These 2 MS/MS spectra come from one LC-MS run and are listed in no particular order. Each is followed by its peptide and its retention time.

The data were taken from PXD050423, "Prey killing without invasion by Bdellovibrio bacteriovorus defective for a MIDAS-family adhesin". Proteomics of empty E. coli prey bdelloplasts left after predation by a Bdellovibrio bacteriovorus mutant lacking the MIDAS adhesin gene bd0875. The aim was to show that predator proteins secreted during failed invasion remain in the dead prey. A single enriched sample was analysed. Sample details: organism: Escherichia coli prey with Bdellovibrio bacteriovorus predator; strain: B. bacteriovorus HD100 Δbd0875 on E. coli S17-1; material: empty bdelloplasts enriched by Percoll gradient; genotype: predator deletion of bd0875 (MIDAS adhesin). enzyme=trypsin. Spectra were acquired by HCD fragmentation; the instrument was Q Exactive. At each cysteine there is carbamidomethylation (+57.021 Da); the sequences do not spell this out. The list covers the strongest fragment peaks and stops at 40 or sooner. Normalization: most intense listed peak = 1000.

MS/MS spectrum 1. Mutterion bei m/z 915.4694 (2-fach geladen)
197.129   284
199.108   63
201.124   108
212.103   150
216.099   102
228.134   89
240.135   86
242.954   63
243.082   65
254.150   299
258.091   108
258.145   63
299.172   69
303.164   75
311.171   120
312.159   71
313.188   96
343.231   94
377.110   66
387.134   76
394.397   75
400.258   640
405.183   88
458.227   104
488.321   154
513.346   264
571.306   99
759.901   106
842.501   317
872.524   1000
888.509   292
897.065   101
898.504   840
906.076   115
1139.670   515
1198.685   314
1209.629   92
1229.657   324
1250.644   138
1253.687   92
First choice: VTGM[Oxidation]GDNPSLSELIGPVK (confident, 99%)
Explained peaks: 201.124 (b2), 240.135 (b3-H2O), 254.150 (int(GPV)), 258.145 (b3), 343.231 (y3), 400.258 (y4), 405.183 (b4), 513.346 (y5), 842.501 (y8), 1139.670 (y11)
Elution time: 57.3 minutes

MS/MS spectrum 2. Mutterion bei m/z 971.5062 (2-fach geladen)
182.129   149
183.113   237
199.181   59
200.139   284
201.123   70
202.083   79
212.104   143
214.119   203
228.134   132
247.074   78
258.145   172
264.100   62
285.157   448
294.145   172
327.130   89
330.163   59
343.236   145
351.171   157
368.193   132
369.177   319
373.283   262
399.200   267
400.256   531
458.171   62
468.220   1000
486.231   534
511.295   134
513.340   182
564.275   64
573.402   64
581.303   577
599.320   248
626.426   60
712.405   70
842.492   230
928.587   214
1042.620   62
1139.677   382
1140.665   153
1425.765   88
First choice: QVTGMGDNPSLSELIGPVK (confident, 99%)
Explained peaks: 200.139 (a2), 228.134 (b2), 258.145 (int(VTG)), 327.130 (int(DNP)), 343.236 (y3), 368.193 (b4-H2O), 369.177 (b4-NH3), 400.256 (y4), 513.340 (y5), 626.426 (y6), 842.492 (y8), 1042.620 (y10), 1139.677 (y11), 1425.765 (y14)
Elution time: 70.5 minutes